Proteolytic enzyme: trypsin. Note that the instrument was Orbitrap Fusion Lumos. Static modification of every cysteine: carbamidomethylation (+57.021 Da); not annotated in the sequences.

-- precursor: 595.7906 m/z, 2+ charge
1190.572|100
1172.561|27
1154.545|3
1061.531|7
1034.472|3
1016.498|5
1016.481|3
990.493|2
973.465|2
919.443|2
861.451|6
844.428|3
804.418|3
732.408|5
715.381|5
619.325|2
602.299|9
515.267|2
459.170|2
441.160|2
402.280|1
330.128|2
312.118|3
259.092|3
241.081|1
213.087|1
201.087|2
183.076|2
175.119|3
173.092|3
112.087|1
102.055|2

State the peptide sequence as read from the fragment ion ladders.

Neutral mass 1189.567 Da (precursor m/z 595.7906, 2+).

From a start of water plus a proton (19.018), the y ions read from the C-terminal end:
y1 175.119: +156.101 = R
y(n) 619.325: +444.206 = an unread stretch
y(n) 732.408: +113.083 = L/I
y(n) 861.451: +129.043 = E
y(n) 990.493: +129.042 = E
y(n) 1061.531: +71.038 = A
Taking the last y ion from MH+ leaves 129.04 = E

b ladder, starting at 1.007 for a proton, read from the N-terminus:
b2 201.087: +200.080 = a gap that fits A + E (order open)
b3 330.128: +129.041 = E
b4 459.170: +129.042 = E

Together the steps give EAEEL<gap 444.206>R, with each open stretch written as its mass. Any L could be I.

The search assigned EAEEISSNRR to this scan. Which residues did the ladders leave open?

SSNR accounts for the 444.206 gap (calc. 444.208).
Its calculated mass is 1189.569 Da, and the precursor gives 1189.567.

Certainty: almost certain
Marked peaks: 102.055 [a1] | 112.087 [imm R-NH3] | 173.092 [a2] | 175.119 [y1] | 183.076 [b2-H2O] | 201.087 [b2] | 312.118 [b3-H2O] | 330.128 [b3] | 441.160 [b4-H2O] | 459.170 [b4] | 515.267 [y4-NH3] | 602.299 [y5-NH3] | 619.325 [y5] | 715.381 [y6-NH3] | 732.408 [y6] | 844.428 [y7-NH3] | 861.451 [y7] | 973.465 [y8-NH3] | 990.493 [y8] | 1061.531 [y9] | 1190.572 [p]